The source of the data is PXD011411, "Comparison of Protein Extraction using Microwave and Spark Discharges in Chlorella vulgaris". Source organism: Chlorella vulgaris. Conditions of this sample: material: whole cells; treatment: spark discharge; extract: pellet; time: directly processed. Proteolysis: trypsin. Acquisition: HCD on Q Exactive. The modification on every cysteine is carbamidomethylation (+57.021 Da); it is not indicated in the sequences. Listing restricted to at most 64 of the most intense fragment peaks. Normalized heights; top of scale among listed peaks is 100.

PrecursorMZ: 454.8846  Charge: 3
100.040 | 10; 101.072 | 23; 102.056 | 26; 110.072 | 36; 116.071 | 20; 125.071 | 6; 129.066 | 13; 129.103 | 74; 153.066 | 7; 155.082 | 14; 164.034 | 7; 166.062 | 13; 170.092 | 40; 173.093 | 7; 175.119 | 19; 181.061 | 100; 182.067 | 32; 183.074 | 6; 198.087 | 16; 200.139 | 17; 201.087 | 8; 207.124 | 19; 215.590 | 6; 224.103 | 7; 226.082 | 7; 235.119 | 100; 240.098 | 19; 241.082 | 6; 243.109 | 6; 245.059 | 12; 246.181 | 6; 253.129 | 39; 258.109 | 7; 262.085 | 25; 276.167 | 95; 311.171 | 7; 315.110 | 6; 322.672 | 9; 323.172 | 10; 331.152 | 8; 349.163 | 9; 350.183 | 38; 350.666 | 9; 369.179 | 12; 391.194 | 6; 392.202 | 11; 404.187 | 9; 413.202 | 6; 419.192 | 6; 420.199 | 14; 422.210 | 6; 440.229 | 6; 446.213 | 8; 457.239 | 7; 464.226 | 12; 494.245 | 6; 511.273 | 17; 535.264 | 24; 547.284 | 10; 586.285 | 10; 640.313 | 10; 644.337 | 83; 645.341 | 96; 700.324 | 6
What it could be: {"AKEQENQANPHP": "99%"}
PTMs: none; Mass error: -0.3 ppm; Species: Chlorella vulgaris; Precursor neutral mass: 1361.632 Da; Stretches of unproven order: A1-K2, E3-Q4
Assignments:
  101.072 imm Q
  102.056 imm E
  110.072 imm H
  116.071 y1
  200.139 b2
  224.103 y4-17^2
  235.119 y2-18
  253.129 y2
  311.171 b3-18
  350.183 y3
  350.666 b6^2
  446.213 y4-18
  457.239 b4
  464.226 y4
  535.264 y5
  586.285 b5
  700.324 b6